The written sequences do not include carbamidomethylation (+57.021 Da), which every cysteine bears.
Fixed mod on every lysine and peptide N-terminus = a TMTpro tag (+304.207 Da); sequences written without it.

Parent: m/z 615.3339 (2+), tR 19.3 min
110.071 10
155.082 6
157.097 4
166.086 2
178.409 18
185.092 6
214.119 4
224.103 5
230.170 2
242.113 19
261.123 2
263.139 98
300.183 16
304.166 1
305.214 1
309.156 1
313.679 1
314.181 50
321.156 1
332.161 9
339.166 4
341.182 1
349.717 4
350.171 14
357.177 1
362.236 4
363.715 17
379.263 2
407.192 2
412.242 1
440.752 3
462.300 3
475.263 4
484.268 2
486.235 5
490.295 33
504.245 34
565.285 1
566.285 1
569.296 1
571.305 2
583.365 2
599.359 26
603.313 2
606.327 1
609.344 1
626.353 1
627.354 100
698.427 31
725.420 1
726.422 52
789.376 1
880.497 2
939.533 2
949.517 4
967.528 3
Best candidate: GQHVPGSPF (0.99)
Elemental formula: C50[13C]7H85N13[15N]2O15 | Matched intensity: 82% | Bonds covered: 8 of 8 | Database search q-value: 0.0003 | Measured neutral mass: 1228.653 Da | Order taken from the database: none
Annotated peaks: 166.086 y1+ | 263.139 y2+ | 350.171 y3+ | 407.192 y4+ | 504.245 y5+ | 603.313 y6+ | 362.236 b1+ | 490.295 b2+ | 627.354 b3+ | 726.422 b4+ | 363.715 b4++ | 412.242 b5++ | 880.497 b6+ | 440.752 b6++ | 967.528 b7+ | 484.268 b7++ | 332.161 y3-H2O+ | 486.235 y5-H2O+ | 609.344 b3-H2O+ | 949.517 b7-H2O+ | 475.263 b7-H2O++ | 462.300 a2+ | 599.359 a3+ | 698.427 a4+ | 939.533 a7+ | 606.327 p-H2O++ | 155.082 int PG | 157.097 int SP-CO | 185.092 int SP | 224.103 int PGS-H2O | 242.113 int PGS | 339.166 int PGSP | 341.182 int VPGS | 110.071 imm H | 305.214 intact tag

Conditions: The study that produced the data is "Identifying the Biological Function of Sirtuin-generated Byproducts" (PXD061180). Source organism: Homo sapiens. The peptides result from digestion with trypsin. Note that the data were acquired on Orbitrap Fusion Lumos with HCD fragmentation.